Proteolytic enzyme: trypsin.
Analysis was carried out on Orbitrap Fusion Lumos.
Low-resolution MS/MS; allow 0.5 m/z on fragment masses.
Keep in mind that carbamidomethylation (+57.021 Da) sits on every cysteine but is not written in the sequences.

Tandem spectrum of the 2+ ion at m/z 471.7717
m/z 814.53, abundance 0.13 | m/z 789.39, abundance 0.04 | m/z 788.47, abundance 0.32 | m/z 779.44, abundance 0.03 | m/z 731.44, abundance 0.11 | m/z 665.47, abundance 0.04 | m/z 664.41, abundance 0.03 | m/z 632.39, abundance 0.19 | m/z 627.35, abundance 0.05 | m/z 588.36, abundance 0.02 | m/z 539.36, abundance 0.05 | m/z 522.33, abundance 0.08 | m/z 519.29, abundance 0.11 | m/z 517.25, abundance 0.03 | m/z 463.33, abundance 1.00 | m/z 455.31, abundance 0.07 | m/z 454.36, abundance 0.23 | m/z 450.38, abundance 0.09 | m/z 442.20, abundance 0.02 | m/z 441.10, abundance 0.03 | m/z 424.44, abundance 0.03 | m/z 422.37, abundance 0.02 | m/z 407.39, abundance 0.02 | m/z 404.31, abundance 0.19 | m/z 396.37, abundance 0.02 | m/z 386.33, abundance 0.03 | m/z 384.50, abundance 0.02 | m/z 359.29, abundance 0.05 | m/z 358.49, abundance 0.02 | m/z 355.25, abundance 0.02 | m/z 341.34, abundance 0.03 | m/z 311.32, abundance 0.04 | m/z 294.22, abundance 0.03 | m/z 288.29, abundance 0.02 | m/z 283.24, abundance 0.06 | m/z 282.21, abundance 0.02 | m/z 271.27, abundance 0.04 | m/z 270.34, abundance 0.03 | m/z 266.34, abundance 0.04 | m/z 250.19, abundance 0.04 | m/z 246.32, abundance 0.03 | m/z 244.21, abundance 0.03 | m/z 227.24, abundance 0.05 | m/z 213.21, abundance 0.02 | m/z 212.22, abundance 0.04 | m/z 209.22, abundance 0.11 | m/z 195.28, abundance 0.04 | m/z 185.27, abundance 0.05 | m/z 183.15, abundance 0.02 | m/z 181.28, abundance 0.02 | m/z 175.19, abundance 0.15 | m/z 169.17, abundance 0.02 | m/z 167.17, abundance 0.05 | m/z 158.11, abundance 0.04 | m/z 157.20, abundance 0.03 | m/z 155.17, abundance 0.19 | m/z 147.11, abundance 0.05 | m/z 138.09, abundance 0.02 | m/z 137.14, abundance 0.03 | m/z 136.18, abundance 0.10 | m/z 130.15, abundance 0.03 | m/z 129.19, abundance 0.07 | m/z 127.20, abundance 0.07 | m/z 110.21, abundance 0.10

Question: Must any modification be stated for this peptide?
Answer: Yes, as follows: an acetaldehyde adduct on the N-terminus.

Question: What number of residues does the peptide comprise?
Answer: Length: 8 residues.

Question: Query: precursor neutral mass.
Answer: The value is 941.529 Da, the product of (m/z − 1.00728) and 2.

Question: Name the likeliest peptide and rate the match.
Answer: (+26.02)-KGVLDQTR [probable]

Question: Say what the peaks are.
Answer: 127.20: a1, 155.17: b1, 157.20: y1-H2O, 158.11: y1-NH3, 175.19: y1, 212.22: b2, 283.24: a3, 294.22: b3-NH3, 311.32: b3, 396.37: a4, 404.31: y3, 407.39: b4-NH3, 424.44: b4, 519.29: y4, 522.33: b5-NH3, 539.36: b5, 632.39: y5, 731.44: y6, 788.47: y7, 789.39: y7 13C

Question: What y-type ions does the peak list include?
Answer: y1, y3, y4, y5, y6 and y7.

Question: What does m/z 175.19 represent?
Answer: That peak, m/z 175.19, is y1: the last residue (R), charge 1+.

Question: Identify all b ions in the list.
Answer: b1, b2, b3, b4 and b5.